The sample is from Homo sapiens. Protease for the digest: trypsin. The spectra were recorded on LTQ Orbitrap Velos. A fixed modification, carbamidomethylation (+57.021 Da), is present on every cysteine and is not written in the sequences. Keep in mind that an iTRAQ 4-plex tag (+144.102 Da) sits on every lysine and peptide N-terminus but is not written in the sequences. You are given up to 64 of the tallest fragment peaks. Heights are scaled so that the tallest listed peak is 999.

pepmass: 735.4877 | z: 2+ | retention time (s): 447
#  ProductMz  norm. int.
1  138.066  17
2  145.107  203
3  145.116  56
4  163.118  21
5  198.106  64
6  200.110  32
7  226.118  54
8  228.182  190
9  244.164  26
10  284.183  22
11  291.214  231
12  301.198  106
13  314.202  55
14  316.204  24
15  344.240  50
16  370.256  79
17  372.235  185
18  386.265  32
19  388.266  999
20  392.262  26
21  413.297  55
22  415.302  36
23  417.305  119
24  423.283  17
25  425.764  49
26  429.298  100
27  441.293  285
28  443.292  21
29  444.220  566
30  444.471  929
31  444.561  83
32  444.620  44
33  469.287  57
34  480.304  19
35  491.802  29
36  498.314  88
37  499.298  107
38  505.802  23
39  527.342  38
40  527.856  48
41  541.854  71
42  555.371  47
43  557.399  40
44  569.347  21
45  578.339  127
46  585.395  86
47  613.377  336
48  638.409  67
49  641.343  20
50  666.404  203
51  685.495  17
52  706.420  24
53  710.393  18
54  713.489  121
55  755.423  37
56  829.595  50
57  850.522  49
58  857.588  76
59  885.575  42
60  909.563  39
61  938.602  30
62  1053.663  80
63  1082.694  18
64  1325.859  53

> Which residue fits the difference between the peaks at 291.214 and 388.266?
That is a gap of 97.052, so it matches proline (P) (residue mass 97.053).

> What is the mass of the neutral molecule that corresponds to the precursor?
In daltons, 1468.961, from (m/z − 1.00728) × 2.

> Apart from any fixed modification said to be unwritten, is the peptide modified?
Negative.

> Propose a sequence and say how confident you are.
* KPAKPQPK, 98%

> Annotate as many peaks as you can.
291.214: y1 | 370.256: y2-H2O | 388.266: y2 | 417.305: b1 | 429.298: b4^2 | 441.293: int PAK | 443.292: y5^2 | 498.314: y3-H2O | 499.298: y3-NH3 | 541.854: b6^2 | 557.399: a3 | 569.347: int AKPQ | 585.395: b3 | 613.377: y4 | 666.404: int PAKPQ | 829.595: a4 | 857.588: b4 | 885.575: y5 | 1053.663: y7 | 1082.694: b6

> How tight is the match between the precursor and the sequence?
m/z (calc) = 735.4861; error = +2.1 ppm.

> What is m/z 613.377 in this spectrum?
The ion at m/z 613.377 is y4, corresponding to the last 4 residues (PQPK), charge 1+.

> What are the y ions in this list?
y1, y2, y4, y5 and y7.

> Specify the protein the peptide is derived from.
YTH domain-containing family protein 1 (YTHDF1, Q9BYJ9), residues 240 to 247; it is shared, with other genes numbering 1.